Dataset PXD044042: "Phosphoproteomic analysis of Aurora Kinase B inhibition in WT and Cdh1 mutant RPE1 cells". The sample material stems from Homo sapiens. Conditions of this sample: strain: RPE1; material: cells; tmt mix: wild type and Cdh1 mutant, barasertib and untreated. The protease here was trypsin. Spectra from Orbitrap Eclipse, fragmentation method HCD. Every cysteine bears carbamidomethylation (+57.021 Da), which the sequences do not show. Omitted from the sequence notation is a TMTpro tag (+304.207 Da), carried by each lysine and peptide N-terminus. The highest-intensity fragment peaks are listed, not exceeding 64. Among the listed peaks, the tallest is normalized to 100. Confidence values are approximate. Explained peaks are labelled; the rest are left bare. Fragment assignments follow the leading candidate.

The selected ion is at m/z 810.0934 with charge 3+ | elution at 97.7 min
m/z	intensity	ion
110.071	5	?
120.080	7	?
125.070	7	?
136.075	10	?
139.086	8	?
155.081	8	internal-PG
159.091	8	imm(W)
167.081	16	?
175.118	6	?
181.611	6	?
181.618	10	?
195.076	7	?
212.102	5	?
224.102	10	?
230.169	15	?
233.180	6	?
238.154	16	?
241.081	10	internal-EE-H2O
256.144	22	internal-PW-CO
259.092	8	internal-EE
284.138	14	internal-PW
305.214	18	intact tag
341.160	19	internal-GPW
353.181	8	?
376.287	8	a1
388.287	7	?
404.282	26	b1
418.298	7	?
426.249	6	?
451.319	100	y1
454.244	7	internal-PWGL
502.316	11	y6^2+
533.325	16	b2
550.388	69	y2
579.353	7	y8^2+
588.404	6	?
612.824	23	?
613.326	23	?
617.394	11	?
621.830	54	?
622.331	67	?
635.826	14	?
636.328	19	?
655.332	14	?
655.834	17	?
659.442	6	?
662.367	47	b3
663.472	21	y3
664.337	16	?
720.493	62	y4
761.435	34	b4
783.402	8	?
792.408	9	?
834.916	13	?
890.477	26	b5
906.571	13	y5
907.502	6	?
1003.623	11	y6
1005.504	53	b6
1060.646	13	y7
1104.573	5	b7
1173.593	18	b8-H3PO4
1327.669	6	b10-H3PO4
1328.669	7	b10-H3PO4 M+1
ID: VEEVEDVS[Phospho]PGPWGLVK, near certain, 99%
PTMs: phosphorylation on S8 | Calculated monoisotopic mass: 2427.2584 Da | Mass error: -0.0 ppm | Organism: Homo sapiens | Order not shown by the fragments: none